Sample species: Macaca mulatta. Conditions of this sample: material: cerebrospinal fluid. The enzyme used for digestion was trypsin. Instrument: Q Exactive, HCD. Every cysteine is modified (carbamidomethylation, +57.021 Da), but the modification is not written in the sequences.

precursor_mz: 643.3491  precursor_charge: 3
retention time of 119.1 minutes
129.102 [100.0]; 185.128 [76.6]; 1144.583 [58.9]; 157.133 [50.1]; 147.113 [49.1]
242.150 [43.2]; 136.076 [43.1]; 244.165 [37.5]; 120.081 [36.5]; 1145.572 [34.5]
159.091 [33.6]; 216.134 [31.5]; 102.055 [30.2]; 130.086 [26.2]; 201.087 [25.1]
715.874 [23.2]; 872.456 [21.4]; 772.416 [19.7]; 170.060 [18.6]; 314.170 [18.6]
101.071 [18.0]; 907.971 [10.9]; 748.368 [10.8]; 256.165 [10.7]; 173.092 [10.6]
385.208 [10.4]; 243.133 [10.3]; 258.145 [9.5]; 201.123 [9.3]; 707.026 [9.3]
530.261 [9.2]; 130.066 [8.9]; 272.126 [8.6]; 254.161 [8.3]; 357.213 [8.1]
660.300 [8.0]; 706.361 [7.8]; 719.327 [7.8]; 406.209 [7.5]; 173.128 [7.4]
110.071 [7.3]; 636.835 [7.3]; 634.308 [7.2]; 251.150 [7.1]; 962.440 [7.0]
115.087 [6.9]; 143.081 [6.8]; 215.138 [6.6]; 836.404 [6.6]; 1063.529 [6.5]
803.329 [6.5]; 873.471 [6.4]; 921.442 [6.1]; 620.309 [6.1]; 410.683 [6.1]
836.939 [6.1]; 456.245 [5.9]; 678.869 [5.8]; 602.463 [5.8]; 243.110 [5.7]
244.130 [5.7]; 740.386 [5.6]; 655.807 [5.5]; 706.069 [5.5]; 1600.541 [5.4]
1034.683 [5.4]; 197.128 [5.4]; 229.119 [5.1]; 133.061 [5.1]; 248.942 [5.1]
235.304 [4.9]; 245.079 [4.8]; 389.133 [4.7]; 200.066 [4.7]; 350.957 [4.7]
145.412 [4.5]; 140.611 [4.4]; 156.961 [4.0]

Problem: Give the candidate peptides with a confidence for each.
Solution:
- LAAELASKPWIQVDMQK | 99%

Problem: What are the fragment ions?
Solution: 147.11: y1, 406.21: y3, 620.31: y5, 748.37: y6, 1144.58: y9, 636.84: y10^2+, 715.87: y12^2+, 772.42: y13^2+, 836.94: y14^2+, 872.46: y15^2+, 907.97: y16^2+, 185.13: b2, 256.17: b3, 385.21: b4, 129.10: y1-18, 130.09: y1-17, 258.15: y2-17, 157.13: a2, 357.21: a4, 272.13: internal AAE, 314.17: internal AEL, 456.25: internal IQVD, 101.07: immonium Q, 102.06: immonium E, 159.09: immonium W

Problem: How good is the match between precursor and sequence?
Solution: Theoretical m/z = 643.3485, thus error = +0.9 ppm.

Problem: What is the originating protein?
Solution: Coagulation factor V (EGK_01948, G7MFA4), residues 1924 to 1940 (not unique: other genes encoding it, 1).

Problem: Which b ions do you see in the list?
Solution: b2, b3 and b4.